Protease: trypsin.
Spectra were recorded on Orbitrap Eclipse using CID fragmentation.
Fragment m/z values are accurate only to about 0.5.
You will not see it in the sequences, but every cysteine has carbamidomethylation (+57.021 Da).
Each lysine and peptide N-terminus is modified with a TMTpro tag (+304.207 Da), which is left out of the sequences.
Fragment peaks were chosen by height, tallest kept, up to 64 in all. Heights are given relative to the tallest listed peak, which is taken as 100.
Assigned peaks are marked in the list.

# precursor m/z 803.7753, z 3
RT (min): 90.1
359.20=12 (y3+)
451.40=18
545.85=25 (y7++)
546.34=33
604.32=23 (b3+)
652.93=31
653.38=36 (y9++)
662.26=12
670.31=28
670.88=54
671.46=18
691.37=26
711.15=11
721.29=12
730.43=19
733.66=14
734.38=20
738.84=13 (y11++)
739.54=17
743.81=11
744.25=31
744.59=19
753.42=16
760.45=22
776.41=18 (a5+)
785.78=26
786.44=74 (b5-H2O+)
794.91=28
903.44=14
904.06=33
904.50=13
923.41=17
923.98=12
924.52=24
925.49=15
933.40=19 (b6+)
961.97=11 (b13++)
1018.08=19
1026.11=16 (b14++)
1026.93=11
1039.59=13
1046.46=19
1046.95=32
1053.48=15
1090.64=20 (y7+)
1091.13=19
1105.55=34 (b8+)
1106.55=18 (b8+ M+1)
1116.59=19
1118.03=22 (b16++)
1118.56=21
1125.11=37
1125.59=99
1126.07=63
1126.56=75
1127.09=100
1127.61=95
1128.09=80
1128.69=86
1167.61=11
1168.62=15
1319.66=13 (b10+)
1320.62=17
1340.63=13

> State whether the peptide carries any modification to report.
Modifications to report: none.

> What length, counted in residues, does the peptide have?
Its length is 17 residues.

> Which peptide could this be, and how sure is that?
1) ALDEAEGDVDKAVEALR	99%

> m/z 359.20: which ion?
m/z 359.20 corresponds to y3+, i.e. the last 3 residues (ALR), charge 1+.

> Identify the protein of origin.
Elongation factor Ts (tsf, A0A291QGI1), residues 26 to 42.

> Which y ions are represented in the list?
y3, y7, y9 and y11.

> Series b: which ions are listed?
b3, b6, b8, b10, b13, b14 and b16.